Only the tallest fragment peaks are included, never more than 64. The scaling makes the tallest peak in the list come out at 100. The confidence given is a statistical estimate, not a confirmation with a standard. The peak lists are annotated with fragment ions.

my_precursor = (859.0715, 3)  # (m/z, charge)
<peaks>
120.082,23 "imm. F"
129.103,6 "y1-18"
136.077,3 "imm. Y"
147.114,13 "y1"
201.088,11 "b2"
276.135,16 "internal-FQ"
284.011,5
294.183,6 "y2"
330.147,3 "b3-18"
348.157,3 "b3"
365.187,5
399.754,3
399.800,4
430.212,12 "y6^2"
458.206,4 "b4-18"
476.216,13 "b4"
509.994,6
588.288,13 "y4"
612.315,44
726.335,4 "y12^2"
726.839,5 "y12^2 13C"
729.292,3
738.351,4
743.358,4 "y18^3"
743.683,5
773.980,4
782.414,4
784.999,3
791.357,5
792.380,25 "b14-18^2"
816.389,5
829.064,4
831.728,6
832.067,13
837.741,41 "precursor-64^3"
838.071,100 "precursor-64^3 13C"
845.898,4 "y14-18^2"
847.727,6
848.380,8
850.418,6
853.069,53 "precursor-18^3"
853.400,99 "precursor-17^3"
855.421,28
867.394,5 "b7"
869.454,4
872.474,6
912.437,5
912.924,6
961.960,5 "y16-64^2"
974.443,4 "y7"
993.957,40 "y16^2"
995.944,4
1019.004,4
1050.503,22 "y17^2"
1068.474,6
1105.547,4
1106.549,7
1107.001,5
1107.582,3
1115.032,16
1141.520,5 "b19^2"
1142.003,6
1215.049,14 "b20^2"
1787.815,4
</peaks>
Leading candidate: EAFQIYDKEASGYVDRDM(ox)FFK
Confidence: almost certain, 99%
Also possible: nothing close
PTMs: oxidation on M18 | Formula: C117H167N27O37S | Theoretical neutral mass: 2574.1737 Da | Error: +7.4 ppm | Share of listed intensity explained: 69% | From protein: EF-hand domain-containing protein 1 (EFHC1, Q5JVL4) | Position in protein: 581-601 | Neutral mass: 2574.193 Da | Order taken from the database: E1-A2, Y6-D7, K8-E9, A10-V14, R16-D17, M18-F19

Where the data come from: Origin (species): Homo sapiens. Proteins were digested with trypsin. The spectra were recorded with HCD fragmentation.